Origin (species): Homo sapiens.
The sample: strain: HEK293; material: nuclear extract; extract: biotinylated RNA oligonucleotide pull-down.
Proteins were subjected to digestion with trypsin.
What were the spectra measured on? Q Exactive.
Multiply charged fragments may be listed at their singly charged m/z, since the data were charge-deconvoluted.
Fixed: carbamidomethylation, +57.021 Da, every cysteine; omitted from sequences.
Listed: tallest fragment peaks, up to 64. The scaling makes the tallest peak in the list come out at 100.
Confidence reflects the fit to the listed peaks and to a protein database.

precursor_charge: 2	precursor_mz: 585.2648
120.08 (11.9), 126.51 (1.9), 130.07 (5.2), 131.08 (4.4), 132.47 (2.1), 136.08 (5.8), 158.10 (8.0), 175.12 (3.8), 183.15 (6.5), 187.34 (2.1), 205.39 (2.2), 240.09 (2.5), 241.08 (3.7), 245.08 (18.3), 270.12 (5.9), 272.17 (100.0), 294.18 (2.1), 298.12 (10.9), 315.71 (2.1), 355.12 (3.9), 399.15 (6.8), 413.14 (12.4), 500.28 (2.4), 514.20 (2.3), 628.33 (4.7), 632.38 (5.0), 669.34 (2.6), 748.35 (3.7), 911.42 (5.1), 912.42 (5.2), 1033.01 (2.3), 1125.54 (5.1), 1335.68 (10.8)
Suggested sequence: [Gln->pyro-Glu]-QWDEQLDPR, very strong, 99%
Molecular formula: C51H72N14O18 | Calculated monoisotopic mass: 1168.5149 Da | Precursor error: +0.1 ppm | Intensity explained: 58% | Bonds covered: 6 of 8 | From protein: Probable helicase with zinc finger domain (HELZ, P42694) | Location: 633-641 | Measured neutral mass: 1168.515 Da | Residues whose order the peaks leave open: Q1-W2, L6-D7
Fragment assignments: {"175.12": "y1", "245.08": "int(DE)", "270.12": "a2", "272.17": "y2", "298.12": "b2", "413.14": "b3", "500.28": "y4", "628.33": "y5"}